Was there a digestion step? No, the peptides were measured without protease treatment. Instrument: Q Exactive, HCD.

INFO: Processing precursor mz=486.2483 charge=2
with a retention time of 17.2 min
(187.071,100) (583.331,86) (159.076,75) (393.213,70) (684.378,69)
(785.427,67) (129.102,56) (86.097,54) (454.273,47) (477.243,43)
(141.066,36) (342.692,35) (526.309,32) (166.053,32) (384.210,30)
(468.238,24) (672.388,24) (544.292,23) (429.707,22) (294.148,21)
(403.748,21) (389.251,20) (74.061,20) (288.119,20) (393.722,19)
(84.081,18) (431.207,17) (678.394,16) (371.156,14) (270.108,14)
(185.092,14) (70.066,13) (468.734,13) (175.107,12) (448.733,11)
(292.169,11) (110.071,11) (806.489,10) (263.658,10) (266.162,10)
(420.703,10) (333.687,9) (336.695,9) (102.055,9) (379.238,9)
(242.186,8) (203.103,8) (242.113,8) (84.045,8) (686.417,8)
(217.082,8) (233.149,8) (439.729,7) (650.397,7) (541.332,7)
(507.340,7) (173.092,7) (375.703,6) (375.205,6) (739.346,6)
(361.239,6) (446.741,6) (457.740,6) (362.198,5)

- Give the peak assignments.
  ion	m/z
y2	233.149
y3	389.251
y4	526.309
y4²⁺	263.658
y5	583.331
y5²⁺	292.169
y6	684.378
y6²⁺	342.692
y7	785.427
y7²⁺	393.213
y8²⁺	457.740
b2	187.071
b3	288.119
b7	739.346
b8²⁺	420.703
y6-H2O²⁺	333.687
y7-H2O²⁺	384.210
y8-H2O²⁺	448.733
b3-H2O	270.108
b4-H2O	371.156
a2	159.076
p-H2O²⁺	477.243
internal TT-CO	175.107
internal TT-H2O	185.092
internal TT	203.103
immonium T	74.061
immonium E-H2O	84.045
immonium L/I	86.097
immonium E	102.055
immonium H	110.071

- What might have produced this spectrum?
  GETTGHRTL [very strong]
Probably mixed in: GEIKIHKM(+15.99), 2+, precursor 486.27. Ions: y1 166.053, y2 294.148, y3 431.207, b5 541.332, y4 544.292, y5 672.388, b6 678.394, b7 806.489